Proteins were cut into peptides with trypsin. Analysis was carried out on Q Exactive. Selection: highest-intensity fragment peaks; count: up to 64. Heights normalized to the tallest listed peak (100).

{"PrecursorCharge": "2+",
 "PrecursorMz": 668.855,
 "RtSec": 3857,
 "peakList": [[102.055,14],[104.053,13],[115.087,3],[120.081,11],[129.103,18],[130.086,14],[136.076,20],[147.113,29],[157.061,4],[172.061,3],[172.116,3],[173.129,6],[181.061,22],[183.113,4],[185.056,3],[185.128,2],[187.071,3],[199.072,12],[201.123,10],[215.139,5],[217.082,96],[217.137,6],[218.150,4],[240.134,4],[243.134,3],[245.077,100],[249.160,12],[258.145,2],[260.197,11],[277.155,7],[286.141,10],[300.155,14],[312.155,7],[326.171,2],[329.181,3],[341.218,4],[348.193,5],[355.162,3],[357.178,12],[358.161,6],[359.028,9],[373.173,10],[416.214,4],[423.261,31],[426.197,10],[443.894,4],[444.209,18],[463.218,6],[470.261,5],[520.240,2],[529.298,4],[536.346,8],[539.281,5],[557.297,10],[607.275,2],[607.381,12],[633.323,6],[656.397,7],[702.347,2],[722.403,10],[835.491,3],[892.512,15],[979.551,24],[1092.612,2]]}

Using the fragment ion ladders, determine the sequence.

Given a precursor m/z of 668.855 and a charge of 2+, the neutral mass equals 1335.695 Da.

The y ladder begins at 19.018 (water plus a proton) and is read from the C-terminus:
y1 147.113: +128.095 = K
y2 260.197: +113.084 = L/I
y3 423.261: +163.064 = Y
y4 536.346: +113.085 = L/I
y5 607.381: +71.035 = A
y6 722.403: +115.022 = D
y7 835.491: +113.088 = L/I
y8 892.512: +57.021 = G
y9 979.551: +87.039 = S
MH+ - last y ion: 357.15 = residues left unassigned

b-ion ladder, read starting at the N-terminus, from a single proton (1.007):
b2 245.077: +244.070 = a gap that could be D + E, or M(+15.99) + P
b3 358.161: +113.084 = L/I

Reading, N- to C-terminus: {244.070}LSGLDALYLK (unresolved stretches are given as masses). Leu and Ile weigh the same, so both are written L.

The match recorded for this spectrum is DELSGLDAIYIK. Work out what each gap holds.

244.070: DE, 244.070 by calculation
Total: 1335.692 Da calculated, 1335.695 Da from the precursor.

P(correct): 99%
Interpreted peaks:
ion	m/z
b2	245.077
a2	217.082
y3	423.261
y1	147.113
y9	979.551
imm(Y)	136.076
y1-H2O	129.103
y8	892.512
int(LDA)	300.155
imm(E)	102.055
y1-NH3	130.086
int(IY-CO)	249.160
int(GLDA)	357.178
y5	607.381
y2	260.197
int(LS)	201.123
int(GLD)	286.141
y6	722.403
int(SGLD)	373.173
y4	536.346
int(IY)	277.155
int(DAIY)	463.218
int(LS-CO)	173.129
b3	358.161
int(AIY)	348.193
int(EL-CO)	215.139
int(LSG-H2O)	240.134
int(LS-H2O)	183.113
y7	835.491
int(EL)	243.134
int(DA)	187.071
int(LSG)	258.145
int(AI)	185.128